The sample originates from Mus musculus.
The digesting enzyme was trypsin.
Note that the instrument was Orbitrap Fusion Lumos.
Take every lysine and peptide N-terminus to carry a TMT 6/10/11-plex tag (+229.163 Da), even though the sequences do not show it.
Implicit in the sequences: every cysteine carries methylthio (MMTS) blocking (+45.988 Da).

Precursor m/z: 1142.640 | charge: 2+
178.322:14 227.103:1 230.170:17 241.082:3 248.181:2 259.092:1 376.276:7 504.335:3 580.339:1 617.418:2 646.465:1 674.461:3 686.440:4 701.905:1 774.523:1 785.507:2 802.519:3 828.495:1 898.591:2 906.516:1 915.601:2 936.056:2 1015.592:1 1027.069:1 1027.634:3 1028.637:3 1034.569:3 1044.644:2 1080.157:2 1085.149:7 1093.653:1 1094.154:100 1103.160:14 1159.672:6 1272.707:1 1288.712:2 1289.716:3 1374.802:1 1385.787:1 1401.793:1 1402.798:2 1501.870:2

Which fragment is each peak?
y1: 376.276
y2: 504.335
y3: 617.418
b2: 674.461
b3: 802.519
b4: 915.601
b5: 1044.644
b6: 1159.672
b6++: 580.339
b7: 1288.712
b8: 1401.793
y4-H3PO4: 686.440
a2: 646.465
a3: 774.523
prec-H3PO4++: 1093.653
intact tag: 230.170
b7 isotope: 1289.716
b8 isotope: 1402.798

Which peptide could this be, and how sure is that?
SKQLEDELVS[Phospho]LQK
Probability correct: 99%

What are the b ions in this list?
b2, b3, b4, b5, b6, b7 and b8.

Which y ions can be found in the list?
y1, y2 and y3.

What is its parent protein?
Tropomyosin alpha-1 chain (Tpm1, P58771), residues 36 to 48.

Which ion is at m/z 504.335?
The annotation at m/z 504.335 is y2, which stands for the last 2 residues (QK), charge 1+.